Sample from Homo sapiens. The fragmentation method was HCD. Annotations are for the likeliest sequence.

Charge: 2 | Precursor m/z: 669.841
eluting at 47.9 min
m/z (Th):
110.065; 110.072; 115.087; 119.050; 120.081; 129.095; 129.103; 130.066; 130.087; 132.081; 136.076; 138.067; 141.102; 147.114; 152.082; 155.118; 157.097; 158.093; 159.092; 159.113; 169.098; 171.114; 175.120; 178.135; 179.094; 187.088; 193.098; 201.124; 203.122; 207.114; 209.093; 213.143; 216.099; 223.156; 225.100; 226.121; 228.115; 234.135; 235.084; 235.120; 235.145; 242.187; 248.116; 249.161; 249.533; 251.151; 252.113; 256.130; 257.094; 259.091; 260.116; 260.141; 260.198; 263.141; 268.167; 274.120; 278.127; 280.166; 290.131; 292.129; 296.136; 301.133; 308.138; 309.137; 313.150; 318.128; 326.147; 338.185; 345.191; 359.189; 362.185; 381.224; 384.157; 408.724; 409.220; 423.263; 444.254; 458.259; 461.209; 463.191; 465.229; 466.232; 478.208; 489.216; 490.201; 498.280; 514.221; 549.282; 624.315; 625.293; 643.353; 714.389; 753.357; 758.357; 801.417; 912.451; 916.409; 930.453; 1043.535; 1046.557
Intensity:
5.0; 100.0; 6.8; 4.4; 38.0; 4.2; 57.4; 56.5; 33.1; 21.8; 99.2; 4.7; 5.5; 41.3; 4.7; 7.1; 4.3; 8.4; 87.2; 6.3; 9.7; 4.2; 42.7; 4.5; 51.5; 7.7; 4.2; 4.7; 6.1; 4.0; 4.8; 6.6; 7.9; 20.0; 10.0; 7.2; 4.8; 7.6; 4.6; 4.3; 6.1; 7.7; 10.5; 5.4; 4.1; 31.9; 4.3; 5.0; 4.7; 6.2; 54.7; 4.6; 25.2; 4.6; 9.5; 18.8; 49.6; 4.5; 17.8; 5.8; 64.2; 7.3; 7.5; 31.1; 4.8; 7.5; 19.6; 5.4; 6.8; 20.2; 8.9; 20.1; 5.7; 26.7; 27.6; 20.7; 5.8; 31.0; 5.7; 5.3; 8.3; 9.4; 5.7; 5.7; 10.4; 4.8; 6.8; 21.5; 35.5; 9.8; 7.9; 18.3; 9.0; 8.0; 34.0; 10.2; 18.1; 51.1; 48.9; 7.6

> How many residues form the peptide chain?
Peptide length = 12 residues.

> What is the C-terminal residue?
Lysine, i.e. K.

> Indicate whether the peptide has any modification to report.
No, nothing to report.

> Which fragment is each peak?
110.07 [Imm-H] | 129.10 [y1-H2O+] | 130.09 [y1-NH3+] | 136.08 [Imm-Y] | 147.11 [y1+] | 216.10 [int SAG] | 242.19 [y2-H2O+] | 260.20 [y2+] | 278.13 [b3-H2O+] | 292.13 [int AGY] | 296.14 [b3+] | 313.15 [b6++] | 338.19 [int SHL] | 381.22 [a4+] | 384.16 [int GYY] | 409.22 [b4+] | 423.26 [y3+] | 625.29 [b6+] | 643.35 [y5+] | 714.39 [y6+] | 753.36 [b8+] | 801.42 [y7+] | 912.45 [y8-H2O+] | 916.41 [b9+] | 930.45 [y8+] | 1043.54 [y9+]

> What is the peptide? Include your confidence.
ASHLESAGYYLK (0.99)

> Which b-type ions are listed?
b3, b4, b6, b8 and b9.

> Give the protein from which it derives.
Beta-glucuronidase (GUSB, P08236), residues 453 to 464.

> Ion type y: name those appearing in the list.
y1, y2, y3, y5, y6, y7, y8 and y9.